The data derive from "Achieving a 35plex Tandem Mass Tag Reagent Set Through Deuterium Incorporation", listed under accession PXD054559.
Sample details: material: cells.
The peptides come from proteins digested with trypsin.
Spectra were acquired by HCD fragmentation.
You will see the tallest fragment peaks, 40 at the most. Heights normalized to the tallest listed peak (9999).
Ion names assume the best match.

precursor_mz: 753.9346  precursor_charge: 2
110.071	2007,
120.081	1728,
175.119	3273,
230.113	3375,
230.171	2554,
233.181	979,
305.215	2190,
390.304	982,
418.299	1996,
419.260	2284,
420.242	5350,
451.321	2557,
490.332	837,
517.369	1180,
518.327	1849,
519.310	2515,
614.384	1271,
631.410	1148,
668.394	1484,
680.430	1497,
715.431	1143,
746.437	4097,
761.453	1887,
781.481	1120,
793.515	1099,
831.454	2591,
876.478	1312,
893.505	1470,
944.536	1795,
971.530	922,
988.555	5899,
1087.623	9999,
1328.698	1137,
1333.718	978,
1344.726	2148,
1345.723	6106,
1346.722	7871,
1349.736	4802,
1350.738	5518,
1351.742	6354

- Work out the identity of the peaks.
  y10	1087.62
y9	988.56
b1	420.24
y1	175.12
b6	831.45
b2	519.31
intact tag	305.22
b7	944.54
F immonium	120.08
y9-NH3	971.53

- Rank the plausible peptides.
  (tmtpro)-DVPTGGIFQLR, probability 99%

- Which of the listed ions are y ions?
  y1, y9 and y10.